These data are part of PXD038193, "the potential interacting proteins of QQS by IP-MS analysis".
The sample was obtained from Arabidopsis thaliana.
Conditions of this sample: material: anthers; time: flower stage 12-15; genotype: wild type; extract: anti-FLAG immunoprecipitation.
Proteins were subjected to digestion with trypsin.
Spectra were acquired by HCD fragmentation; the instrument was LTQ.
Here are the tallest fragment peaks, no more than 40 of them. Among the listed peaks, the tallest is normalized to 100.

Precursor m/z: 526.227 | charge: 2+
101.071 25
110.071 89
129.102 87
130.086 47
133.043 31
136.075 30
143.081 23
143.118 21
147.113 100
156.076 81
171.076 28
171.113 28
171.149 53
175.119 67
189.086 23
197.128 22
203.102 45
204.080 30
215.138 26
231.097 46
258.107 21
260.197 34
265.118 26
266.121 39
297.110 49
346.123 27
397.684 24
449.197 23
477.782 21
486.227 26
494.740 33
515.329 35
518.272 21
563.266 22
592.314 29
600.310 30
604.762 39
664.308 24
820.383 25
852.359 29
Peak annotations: 175.12 is y1 | 820.38 is y7 | 133.04 is a1 | 204.08 is a2
Peptide matches:
1. C[Carbamidomethyl]ADTNSEVR (prob. 90%)
Calculated mass: 1050.4400 Da; Bond coverage: 2 of 8; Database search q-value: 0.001